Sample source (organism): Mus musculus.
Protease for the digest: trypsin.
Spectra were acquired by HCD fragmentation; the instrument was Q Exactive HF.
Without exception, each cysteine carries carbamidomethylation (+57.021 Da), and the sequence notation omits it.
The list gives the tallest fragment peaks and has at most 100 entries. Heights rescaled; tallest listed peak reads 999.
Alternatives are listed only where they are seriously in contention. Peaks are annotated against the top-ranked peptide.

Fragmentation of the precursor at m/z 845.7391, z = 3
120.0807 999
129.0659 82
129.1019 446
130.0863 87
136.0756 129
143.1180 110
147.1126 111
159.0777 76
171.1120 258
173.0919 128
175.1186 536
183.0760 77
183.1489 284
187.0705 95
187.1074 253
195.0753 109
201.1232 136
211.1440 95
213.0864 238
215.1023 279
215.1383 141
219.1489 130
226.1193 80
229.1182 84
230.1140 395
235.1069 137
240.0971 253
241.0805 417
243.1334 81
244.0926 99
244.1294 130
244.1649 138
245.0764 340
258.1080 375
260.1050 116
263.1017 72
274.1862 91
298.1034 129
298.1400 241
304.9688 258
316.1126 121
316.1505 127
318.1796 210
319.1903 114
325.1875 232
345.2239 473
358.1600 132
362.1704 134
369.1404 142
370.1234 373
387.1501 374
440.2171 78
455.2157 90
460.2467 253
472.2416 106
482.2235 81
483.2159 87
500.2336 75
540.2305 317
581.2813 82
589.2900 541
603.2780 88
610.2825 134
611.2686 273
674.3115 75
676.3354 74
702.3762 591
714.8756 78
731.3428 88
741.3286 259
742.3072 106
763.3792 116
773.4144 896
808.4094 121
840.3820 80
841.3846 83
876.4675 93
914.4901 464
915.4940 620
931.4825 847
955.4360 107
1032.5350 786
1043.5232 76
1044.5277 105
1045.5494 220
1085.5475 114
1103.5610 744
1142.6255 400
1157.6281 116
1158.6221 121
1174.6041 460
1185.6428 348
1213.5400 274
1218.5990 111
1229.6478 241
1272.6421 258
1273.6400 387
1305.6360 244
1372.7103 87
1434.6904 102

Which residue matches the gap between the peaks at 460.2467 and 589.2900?
With a residue mass of 129.0426, glutamate (E) matches the gap of 129.0433.

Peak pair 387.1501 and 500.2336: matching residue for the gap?
The two peaks differ by 113.0835; this matches leucine or isoleucine (L/I), residue mass 113.0841.

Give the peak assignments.
mz,ion
175.12,y(1) +R
274.19,y(2) +V
345.22,y(3) +A
460.25,y(4) +D
589.29,y(5) +E
702.38,y(6) +I
773.41,y(7) +A
931.48,y(9) +SA
1032.54,y(10) +T
1103.56,y(11) +A
1174.60,y(12) +A
1305.64,y(13) +M
1434.69,y(14) +E
258.11,b(2) +QE
387.15,b(3) +E
500.23,b(4) +L
1085.55,y(11)-H2O
240.10,b(2)-H2O
241.08,b(2)-NH3
369.14,b(3)-H2O
370.12,b(3)-NH3
482.22,b(4)-H2O
540.23,b(5)-NH3
610.28,b(6)-H2O
611.27,b(6)-NH3
741.33,b(7)-H2O
742.31,b(7)-NH3
840.38,b(8)-H2O
1213.54,b(11)-NH3
230.11,a(2)
472.24,a(4)
129.07,int(GA)
143.12,int(LG-CO)
159.08,int(SA)
171.11,int(LG)
173.09,int(AT)
187.07,int(DA)
187.11,int(VD-CO)
215.10,int(VD)
215.14,int(EL-CO)
243.13,int(EL)
244.13,int(DK)
245.08,int(ED)
260.11,int(GAM)
298.10,int(EDA-H2O)
316.11,int(EDA)
358.16,int(IED)
841.38,b(8)-H2O iso1

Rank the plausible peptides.
QEELGAMVDKEMAATSAAIEDAVR
Estimated confidence: 99%

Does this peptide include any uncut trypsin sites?
The number of missed sites is 1: after K10.

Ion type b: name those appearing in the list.
b2, b3 and b4.

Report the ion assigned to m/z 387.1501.
The ion at m/z 387.1501 is b(3), corresponding to the first 3 residues (QEE), charge 1+.

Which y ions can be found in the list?
y1, y2, y3, y4, y5, y6, y7, y9, y10, y11, y12, y13 and y14.